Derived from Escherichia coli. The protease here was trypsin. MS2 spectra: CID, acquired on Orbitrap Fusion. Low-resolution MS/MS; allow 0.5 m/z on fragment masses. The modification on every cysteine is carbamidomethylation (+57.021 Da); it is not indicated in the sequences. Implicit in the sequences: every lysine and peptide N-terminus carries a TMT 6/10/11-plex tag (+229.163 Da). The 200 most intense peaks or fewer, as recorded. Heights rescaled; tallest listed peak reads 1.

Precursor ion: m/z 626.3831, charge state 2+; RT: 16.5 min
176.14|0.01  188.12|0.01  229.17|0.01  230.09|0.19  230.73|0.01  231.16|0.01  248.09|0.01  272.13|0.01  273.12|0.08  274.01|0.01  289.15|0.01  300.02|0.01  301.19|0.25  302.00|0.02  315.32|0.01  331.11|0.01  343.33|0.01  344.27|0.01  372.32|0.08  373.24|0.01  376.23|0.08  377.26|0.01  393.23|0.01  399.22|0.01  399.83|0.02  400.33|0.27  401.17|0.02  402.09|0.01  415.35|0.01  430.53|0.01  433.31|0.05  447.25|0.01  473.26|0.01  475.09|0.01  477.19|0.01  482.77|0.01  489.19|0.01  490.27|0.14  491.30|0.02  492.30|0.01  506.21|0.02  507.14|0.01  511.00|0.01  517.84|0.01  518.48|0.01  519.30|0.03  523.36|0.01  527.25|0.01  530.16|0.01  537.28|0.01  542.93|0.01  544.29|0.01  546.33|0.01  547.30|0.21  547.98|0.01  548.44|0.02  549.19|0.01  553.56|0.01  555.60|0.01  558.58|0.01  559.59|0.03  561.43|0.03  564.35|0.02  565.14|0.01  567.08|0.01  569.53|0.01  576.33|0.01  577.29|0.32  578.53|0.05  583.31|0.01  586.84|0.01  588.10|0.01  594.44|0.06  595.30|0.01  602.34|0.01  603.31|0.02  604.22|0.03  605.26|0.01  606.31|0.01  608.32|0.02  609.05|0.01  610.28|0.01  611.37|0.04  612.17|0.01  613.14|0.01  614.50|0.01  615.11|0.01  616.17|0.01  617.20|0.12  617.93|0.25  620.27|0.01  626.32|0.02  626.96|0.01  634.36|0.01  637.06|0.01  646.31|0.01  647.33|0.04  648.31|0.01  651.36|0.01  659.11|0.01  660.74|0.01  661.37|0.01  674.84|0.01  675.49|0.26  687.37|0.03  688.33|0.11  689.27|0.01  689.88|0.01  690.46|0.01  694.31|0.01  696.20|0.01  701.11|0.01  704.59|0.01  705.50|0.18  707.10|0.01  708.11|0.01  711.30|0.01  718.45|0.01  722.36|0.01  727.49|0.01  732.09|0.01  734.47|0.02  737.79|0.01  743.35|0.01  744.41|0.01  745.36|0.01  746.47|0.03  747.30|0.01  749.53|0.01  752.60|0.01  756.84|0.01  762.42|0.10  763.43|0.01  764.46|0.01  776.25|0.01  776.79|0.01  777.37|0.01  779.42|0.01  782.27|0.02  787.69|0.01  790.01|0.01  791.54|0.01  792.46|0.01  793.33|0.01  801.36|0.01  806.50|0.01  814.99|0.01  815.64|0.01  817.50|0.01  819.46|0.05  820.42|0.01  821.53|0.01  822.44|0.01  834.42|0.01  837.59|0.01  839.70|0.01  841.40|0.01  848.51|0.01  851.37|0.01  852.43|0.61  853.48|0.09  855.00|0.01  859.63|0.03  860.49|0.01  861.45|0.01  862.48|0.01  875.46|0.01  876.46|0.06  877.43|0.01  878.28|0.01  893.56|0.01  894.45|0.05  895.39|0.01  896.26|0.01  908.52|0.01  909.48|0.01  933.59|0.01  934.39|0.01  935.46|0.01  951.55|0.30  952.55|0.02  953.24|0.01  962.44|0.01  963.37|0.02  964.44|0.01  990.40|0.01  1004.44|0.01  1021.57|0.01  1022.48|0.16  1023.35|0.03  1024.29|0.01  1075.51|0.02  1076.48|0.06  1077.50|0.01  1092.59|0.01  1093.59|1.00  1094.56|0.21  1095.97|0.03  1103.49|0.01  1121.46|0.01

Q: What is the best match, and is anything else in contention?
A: AVFQSGGK (almost certain, 99%)

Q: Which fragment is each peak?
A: 376.23 y(1), 433.31 y(2), 490.27 y(3), 577.29 y(4), 705.50 y(5), 852.43 y(6), 951.55 y(7), 301.19 b(1), 400.33 b(2), 547.30 b(3), 675.49 b(4), 762.42 b(5), 819.46 b(6), 876.46 b(7), 687.37 y(5)-18, 688.33 y(5)-17, 273.12 a(1), 372.32 a(2), 519.30 a(3), 647.33 a(4), 617.20 prec-18^2, 377.26 y(1) iso1, 401.17 b(2) iso1, 491.30 y(3) iso1, 689.27 y(5)-17 iso1, 763.43 b(5) iso1, 820.42 b(6) iso1, 853.48 y(6) iso1, 877.43 b(7) iso1, 952.55 y(7) iso1

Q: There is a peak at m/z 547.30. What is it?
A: m/z: 547.30 | Ion: b(3) | Description: the first 3 residues (AVF), charge 1+

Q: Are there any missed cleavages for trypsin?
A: None were missed.